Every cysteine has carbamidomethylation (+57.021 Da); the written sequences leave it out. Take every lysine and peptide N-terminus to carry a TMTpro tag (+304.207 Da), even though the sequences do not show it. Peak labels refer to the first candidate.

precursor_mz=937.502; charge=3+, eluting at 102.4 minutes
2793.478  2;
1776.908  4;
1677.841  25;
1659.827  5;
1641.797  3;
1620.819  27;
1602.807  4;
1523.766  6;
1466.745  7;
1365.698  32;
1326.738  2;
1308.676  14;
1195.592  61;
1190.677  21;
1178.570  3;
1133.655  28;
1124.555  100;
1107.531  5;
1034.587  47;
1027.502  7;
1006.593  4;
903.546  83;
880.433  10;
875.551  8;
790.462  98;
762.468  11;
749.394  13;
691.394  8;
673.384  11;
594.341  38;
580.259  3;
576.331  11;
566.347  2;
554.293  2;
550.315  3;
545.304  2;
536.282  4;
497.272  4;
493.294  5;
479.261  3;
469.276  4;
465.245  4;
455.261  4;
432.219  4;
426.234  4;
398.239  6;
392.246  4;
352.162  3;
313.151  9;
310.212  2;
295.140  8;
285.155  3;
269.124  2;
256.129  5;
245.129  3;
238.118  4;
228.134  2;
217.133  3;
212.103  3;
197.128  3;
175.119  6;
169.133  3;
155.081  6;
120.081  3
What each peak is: 175.119: y1, 432.219: y3, 545.304: y4, 749.394: y6, 880.433: y7, 1027.502: y8, 1124.555: y9, 1195.592: y10, 1308.676: y11, 1365.698: y12, 1466.745: y13, 1523.766: y14, 1620.819: y15, 1677.841: y16, 1776.908: y17, 392.246: b1, 493.294: b2, 594.341: b3, 691.394: b4, 790.462: b5, 903.546: b6, 1034.587: b7, 1133.655: b8, 1190.677: b9, 1107.531: y9-NH3, 1178.570: y10-NH3, 1602.807: y15-H2O, 1659.827: y16-H2O, 576.331: b3-H2O, 673.384: b4-H2O, 1326.738: b11-H2O, 566.347: a3, 762.468: a5, 875.551: a6, 1006.593: a7, 155.081: int(GP), 169.133: int(PV-CO), 197.128: int(PV), 212.103: int(GPG), 217.133: int(PF-CO), 238.118: int(PGT-H2O), 245.129: int(PF), 256.129: int(PGT), 310.212: int(PVI), 313.151: int(GPGT), 426.234: int(PGTGI), 497.272: int(PGTGIA), 580.259: int(PFMGF), 120.081: imm F
Top candidate: STTPVIMVGPGTGIAPFMGFIQER
Estimated probability: 99%
PTMs: only the fixed ones
Formula: C121[13C]7H205N29[15N]2O35S2
Share of listed intensity explained: 93%
Backbone bonds with an ion: 21 of 23
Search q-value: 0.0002
Protein match: NADPH--cytochrome P450 reductase (Por, P00388)
Protein's organism: Rattus norvegicus
Neutral mass: 2809.484 Da

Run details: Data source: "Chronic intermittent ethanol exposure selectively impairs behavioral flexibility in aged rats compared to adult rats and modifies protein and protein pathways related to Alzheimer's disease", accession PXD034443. Organism(s): Rattus norvegicus. Proteins were digested with trypsin. Acquired on Q Exactive HF.